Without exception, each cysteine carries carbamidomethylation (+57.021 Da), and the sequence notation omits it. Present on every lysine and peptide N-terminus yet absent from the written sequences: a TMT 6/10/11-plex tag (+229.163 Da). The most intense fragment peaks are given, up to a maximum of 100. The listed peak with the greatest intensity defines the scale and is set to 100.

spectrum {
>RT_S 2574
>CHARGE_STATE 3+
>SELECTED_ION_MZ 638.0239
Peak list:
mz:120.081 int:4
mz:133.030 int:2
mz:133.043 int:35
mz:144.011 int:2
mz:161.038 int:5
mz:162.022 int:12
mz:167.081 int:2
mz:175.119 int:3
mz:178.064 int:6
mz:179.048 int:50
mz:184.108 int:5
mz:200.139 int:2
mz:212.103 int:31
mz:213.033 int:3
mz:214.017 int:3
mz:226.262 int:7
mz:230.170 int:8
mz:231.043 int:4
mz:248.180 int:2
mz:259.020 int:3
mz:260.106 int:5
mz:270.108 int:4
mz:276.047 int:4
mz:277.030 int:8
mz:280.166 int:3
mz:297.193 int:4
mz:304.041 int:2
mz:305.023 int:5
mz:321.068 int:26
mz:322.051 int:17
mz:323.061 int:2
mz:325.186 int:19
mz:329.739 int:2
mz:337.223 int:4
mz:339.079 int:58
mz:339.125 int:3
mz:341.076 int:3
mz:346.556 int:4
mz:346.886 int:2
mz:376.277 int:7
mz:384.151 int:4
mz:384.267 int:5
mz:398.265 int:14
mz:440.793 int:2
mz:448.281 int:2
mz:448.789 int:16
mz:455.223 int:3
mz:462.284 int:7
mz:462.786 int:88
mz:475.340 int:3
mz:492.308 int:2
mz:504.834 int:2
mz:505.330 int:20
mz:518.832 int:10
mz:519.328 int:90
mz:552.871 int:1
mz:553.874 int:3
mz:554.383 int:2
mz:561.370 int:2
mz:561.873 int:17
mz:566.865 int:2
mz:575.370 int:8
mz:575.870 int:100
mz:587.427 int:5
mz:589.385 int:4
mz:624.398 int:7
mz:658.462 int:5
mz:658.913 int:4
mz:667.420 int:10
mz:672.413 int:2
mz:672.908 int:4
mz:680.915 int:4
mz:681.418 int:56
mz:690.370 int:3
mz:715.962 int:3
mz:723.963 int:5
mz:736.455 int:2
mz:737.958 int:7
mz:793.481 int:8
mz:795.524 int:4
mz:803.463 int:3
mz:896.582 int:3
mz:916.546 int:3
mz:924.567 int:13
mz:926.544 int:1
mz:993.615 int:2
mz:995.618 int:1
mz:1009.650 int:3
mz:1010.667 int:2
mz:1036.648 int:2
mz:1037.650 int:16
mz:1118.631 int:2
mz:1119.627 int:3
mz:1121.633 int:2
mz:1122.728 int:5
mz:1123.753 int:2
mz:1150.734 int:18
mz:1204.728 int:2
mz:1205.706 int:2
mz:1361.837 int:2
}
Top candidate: KAHEILPNLVCC (0.99)
PTMs: only the fixed ones
Error: +1.2 ppm
From protein: T-complex protein 1 subunit theta (CCT8, P50990)
Residues: 138-149
Precursor neutral mass: 1911.050 Da
Cleavage: one end was not made by the enzyme
Order not shown by the fragments: none
Assignments:
133.043 Imm-C(cam)
161.038 y1-H2O
179.048 y1
184.108 int. PN-CO
212.103 int. PN
230.170 whole tag
260.106 int. VC
321.068 y2-H2O
325.186 int. LPN
329.739 b2++
339.079 y2
398.265 b3++
462.786 b4++
519.328 b5++
566.865 b6-H2O++
575.870 b6++
587.427 b1
624.398 b7++
658.462 b2
672.413 b8-H2O++
672.908 b8-NH3++
681.418 b8++
737.958 b9++
795.524 b3
924.567 b4
1009.650 a5
1037.650 b5
1150.734 b6
1361.837 b8

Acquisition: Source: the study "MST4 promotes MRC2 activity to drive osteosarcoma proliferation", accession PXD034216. Taxonomy: Homo sapiens. Conditions of this sample: strain: SaOS-2; material: osteosarcoma cells; tmt mix: MST4 overexpression and empty vector control, three replicates each. Proteolysis was carried out with trypsin. Peptides were fragmented with HCD and the spectra were recorded on Orbitrap Fusion.